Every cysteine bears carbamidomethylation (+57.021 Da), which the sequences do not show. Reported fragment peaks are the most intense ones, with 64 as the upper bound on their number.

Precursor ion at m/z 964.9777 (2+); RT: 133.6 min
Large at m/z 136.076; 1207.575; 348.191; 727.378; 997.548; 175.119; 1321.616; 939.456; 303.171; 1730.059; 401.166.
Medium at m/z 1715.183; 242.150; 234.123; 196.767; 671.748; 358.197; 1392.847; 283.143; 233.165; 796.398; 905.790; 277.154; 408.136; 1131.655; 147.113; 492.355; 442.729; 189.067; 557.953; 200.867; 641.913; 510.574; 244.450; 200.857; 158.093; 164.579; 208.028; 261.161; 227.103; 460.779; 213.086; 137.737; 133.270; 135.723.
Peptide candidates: {"LAYLFNPGNPDIFYER": "90%"}
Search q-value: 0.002
Residues the ladder does not order: L1-Y3, L4-F5, P7-N9, P10-D11, I12-E15
Explained peaks: immonium Y = 136.076, y1-NH3 = 158.093, y1 = 175.119, b3 = 348.191, y5 = 727.378, y7 = 939.456, y10 = 1207.575, y11 = 1321.616

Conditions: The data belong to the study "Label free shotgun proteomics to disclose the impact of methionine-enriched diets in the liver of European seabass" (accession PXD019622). The sample under study is from Dicentrarchus labrax. The sample: material: liver; time: 85 days of feeding. The sample was digested using trypsin. Tandem mass spectra were obtained on Q Exactive.